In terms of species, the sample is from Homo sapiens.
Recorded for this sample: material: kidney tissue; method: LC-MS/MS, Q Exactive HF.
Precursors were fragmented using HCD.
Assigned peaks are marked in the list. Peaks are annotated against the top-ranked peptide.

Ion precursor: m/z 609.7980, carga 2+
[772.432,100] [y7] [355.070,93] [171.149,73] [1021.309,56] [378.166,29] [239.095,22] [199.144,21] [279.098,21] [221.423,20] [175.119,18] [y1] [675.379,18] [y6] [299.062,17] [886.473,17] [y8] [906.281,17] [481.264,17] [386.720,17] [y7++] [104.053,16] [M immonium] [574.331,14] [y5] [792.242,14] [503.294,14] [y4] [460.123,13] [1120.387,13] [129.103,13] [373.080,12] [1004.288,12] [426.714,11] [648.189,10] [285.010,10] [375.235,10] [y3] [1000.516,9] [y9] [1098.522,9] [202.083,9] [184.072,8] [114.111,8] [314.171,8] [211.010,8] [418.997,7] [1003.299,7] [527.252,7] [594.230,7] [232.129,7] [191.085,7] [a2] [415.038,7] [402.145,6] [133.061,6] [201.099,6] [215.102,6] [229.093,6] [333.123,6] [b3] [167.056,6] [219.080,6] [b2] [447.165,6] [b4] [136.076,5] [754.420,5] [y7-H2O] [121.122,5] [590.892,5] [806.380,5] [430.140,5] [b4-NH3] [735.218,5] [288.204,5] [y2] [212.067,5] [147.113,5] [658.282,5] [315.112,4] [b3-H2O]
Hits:
  MSNNPTAQSLR	99%
Modified residues: none; Calculated mass: 1217.5823 Da; Intensity explained: 29%; Taxon: Homo sapiens; Neutral mass: 1217.581 Da; Residues the ladder does not order: M1-S2